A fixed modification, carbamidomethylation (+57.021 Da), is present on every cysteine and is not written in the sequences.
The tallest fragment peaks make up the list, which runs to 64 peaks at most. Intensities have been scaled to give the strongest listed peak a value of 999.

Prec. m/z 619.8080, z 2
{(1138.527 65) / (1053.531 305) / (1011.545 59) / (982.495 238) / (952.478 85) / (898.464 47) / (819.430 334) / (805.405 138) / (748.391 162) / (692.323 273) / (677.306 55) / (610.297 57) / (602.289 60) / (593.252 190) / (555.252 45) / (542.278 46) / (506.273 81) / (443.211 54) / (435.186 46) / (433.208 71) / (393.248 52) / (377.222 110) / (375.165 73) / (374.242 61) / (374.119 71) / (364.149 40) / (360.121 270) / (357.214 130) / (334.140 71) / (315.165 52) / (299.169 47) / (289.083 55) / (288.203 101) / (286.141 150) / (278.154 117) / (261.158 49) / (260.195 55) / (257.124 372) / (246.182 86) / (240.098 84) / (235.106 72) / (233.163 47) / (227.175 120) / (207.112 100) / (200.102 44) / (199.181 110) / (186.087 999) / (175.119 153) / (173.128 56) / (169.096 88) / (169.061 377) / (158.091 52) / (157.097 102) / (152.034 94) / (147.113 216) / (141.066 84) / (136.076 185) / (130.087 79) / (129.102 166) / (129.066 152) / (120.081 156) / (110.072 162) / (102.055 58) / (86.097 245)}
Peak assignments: 147.11 (y1 +K), 278.15 (y2 +M), 377.22 (y3 +V), 748.39 (y6 +EIE), 819.43 (y7 +A), 982.50 (y8 +Y), 1053.53 (y9 +A), 186.09 (b2 +GQ), 257.12 (b3 +A), 129.10 (y1-H2O), 130.09 (y1-NH3), 169.06 (b2-NH3), 240.10 (b3-NH3), 158.09 (a2), 200.10 (QA internal), 207.11 (AY-CO internal), 235.11 (AY internal), 364.15 (YAE internal), 435.19 (AYAE internal), 86.10 (imm(L/I)), 102.06 (imm(E)), 136.08 (imm(Y))
Plausible peptides:
#1 GQAYAEIEVMK	confident, 99%
Mods: none
Chemical formula: C54H87N13O18S
Share of listed intensity explained: 53%
Cleavages seen: 7 of 10
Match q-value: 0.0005
Protein: Acetyl-CoA carboxylase (PSYICH_LOCUS350, A0A9P0CJ11)
Position in protein: 848-858
Taxon: Psylliodes chrysocephalus
Observed mass: 1237.601 Da
Order not fixed by the main ion series: G1-Q2, E6-E8

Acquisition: The sample was taken from Psylliodes chrysocephalus. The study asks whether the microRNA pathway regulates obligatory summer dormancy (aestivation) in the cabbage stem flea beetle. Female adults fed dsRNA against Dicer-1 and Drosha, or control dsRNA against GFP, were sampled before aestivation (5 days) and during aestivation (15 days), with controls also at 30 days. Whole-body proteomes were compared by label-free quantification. Conditions of this sample: material: whole body, adult females (pool of 4). Digestion of the proteins employed trypsin. Which instrument and fragmentation? Q Exactive and HCD.